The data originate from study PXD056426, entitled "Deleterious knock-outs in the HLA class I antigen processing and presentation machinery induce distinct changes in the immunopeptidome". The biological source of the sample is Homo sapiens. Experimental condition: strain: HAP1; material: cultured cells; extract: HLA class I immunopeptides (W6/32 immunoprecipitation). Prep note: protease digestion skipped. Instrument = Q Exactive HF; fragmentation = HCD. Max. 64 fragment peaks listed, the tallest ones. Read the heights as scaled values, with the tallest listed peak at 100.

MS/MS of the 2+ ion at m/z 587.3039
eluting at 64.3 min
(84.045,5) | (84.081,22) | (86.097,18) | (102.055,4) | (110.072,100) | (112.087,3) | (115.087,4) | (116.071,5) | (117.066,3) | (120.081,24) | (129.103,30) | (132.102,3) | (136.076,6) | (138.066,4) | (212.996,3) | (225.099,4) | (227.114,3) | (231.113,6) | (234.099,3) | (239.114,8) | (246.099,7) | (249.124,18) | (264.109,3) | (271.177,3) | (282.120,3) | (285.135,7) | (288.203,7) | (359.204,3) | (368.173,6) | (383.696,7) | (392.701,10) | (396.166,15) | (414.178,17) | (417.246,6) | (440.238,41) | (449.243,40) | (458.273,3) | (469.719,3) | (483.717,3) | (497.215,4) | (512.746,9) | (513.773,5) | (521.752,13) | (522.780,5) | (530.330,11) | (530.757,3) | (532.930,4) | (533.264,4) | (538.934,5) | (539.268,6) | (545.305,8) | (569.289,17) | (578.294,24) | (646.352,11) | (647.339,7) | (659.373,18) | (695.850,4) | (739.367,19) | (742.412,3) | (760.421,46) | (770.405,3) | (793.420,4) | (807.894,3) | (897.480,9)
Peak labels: y1 (132.102), y2 (288.203), y3 (417.246), y4 (530.330), y5 (659.373), y6 (760.421), y7 (897.480), y7(2+) (449.243), y8(2+) (522.780), b3 (414.178), b8(2+) (521.752), y2-NH3 (271.177), y6-H2O (742.412), y7-H2O(2+) (440.238), y8-H2O(2+) (513.773), b3-H2O (396.166), b4-H2O (497.215), b8-H2O(2+) (512.746), a1 (102.055), a2 (249.124), parent-H2O(2+) (578.294), int HT (239.114), int FH (285.135), immonium E-H2O (84.045), immonium L/I (86.097), immonium H (110.072), immonium R-NH3 (112.087), immonium F (120.081)
Best match: EFHTELERL [0.99]
Modified residues: none
Chemical formula: C52H80N14O17
Calculated mass: 1172.5826 Da
Bonds covered: 8 of 8
Protein match: 26S proteasome non-ATPase regulatory subunit 8 (PSMD8, P48556)
Position in protein: 207-215
Measured neutral mass: 1172.593 Da